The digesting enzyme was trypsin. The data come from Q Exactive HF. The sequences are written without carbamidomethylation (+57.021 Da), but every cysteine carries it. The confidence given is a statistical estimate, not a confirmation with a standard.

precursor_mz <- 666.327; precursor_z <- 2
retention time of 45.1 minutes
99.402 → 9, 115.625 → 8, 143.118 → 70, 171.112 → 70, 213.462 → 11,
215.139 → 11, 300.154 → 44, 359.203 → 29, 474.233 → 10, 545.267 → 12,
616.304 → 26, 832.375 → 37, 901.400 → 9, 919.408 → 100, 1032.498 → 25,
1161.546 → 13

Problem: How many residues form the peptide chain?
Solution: Length: 13 residues.

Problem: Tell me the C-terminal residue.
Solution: It is arginine (R).

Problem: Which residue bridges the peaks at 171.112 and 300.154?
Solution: The spacing comes out at 129.042. That corresponds to glutamate (E), residue mass 129.043.

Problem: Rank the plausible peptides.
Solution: GLEISSEAADSPR
Conf.: 99%
Other possibilities: none

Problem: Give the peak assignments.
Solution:
  359.20 y3
  474.23 y4
  545.27 y5
  616.30 y6
  832.38 y8
  919.41 y9
  1032.50 y10
  1161.55 y11
  171.11 b2
  300.15 b3
  901.40 y9-H2O
  143.12 a2

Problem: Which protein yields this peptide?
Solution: Aspartate carbamoyltransferase catalytic subunit (NMQ05_08820, A0ACD4BAG2, Microbacterium maritypicum), residues 275 to 287.